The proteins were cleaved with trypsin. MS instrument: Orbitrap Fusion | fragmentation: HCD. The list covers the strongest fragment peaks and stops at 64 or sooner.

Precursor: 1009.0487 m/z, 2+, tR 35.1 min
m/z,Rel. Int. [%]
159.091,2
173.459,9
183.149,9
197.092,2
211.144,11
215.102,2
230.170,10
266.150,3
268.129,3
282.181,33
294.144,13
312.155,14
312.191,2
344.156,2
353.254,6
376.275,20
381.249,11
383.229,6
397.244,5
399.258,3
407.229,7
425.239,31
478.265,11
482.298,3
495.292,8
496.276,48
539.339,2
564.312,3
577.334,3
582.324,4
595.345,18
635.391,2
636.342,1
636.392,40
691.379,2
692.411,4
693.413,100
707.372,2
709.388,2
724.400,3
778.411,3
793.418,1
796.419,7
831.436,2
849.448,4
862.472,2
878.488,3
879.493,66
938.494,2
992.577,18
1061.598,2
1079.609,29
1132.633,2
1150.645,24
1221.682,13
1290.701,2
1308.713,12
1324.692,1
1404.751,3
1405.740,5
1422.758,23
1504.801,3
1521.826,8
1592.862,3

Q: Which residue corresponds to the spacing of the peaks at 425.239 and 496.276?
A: The gap comes to 71.037. The residue that fits is alanine (A), residue mass 71.037.

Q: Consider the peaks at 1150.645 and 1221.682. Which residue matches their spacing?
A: The peaks are 71.037 apart, matching alanine (A) with residue mass 71.037.

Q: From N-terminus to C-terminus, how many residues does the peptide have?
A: Residue count: 17.

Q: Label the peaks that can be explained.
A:
y1 376.275
y2 539.339
y3 636.392
y4 693.413
y5 879.493
y6 992.577
y7 1079.609
y8 1150.645
y9 1221.682
y10 1308.713
y11 1422.758
y12 1521.826
y13 1592.862
b2 215.102
b3 312.155
b4 425.239
b5 496.276
b6 595.345
b7 709.388
b8 796.419
b10 938.494
b13 1324.692
y5-NH3 862.472
y7-H2O 1061.598
y8-H2O 1132.633
y10-H2O 1290.701
y11-H2O 1404.751
y11-NH3 1405.740
y12-NH3 1504.801
b2-H2O 197.092
b3-H2O 294.144
b4-H2O 407.229
b5-H2O 478.265
b6-H2O 577.334
b7-H2O 691.379
b8-H2O 778.411
b9-H2O 849.448
a4 397.244
internal PL-CO 183.149
internal PL 211.144
internal PLA 282.181
internal TPL 312.191
internal NSAA 344.156
internal PLAV 381.249
internal TPLA 383.229
internal PLAVN 495.292
internal PLAVNS 582.324
imm(W) 159.091
tag ion 230.170

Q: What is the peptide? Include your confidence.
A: (ac)-ATPLAVNSAASLWGPYK(tmt) (very strong)